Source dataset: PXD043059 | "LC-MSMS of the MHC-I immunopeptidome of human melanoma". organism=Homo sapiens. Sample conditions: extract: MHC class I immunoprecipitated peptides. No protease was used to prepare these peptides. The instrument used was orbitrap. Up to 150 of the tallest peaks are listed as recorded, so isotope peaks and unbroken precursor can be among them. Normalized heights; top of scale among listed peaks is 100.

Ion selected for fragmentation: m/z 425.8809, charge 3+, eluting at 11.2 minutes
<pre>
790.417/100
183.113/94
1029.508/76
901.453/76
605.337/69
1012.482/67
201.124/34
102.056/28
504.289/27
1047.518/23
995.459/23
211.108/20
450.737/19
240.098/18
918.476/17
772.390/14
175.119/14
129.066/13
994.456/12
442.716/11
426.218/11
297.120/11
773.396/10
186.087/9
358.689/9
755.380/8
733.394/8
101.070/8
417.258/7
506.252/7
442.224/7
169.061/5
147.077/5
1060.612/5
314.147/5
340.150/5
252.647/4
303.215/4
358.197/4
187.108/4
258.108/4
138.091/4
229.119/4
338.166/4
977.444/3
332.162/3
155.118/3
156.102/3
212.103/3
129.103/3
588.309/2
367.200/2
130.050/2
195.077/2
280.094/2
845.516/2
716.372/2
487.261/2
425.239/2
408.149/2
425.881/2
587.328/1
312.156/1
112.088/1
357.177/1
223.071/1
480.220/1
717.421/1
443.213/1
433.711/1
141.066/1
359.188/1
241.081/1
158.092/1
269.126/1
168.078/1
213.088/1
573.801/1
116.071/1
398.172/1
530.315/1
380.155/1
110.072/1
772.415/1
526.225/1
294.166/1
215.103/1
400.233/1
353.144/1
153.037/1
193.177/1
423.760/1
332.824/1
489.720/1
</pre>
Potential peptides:
* EVEQGQTSNKR (confidence 99%)
Elemental formula: C50H86N18O21
Precursor error: -0.5 ppm
Explained intensity: 63%
Bond coverage: 10 of 10
From protein: Transcription factor E2F6 (E2F6, O75461)
Marked peaks:
| m/z | ion |
|---|---|
| 101.070 | imm. Q |
| 102.056 | a1+ |
| 112.088 | imm. R-NH3 |
| 158.092 | y1-NH3+ |
| 175.119 | y1+ |
| 186.087 | int(QG) |
| 201.124 | a2+ |
| 211.108 | b2-H2O+ |
| 229.119 | b2+ |
| 240.098 | int(EQ-H2O) |
| 252.647 | y4++ |
| 258.108 | int(EQ) |
| 294.166 | y5-H2O++ |
| 303.215 | y2+ |
| 314.147 | int(QGQ) |
| 340.150 | b3-H2O+ |
| 357.177 | int(VEQ) |
| 358.197 | y6-H2O++ |
| 358.689 | y6-NH3++ |
| 359.188 | y6-NH3++ isotope |
| 367.200 | y6++ |
| 400.233 | y3-NH3+ |
| 417.258 | y3+ |
| 425.881 | precursor+++ |
| 450.737 | y8-H2O++ |
| 487.261 | y4-NH3+ |
| 504.289 | y4+ |
| 573.801 | y10++ |
| 587.328 | y5-H2O+ |
| 588.309 | y5-NH3+ |
| 605.337 | y5+ |
| 716.372 | y6-NH3+ |
| 733.394 | y6+ |
| 772.415 | y7-H2O+ |
| 790.417 | y7+ |
| 901.453 | y8-NH3+ |
| 918.476 | y8+ |
| 1029.508 | y9-H2O+ |
| 1047.518 | y9+ |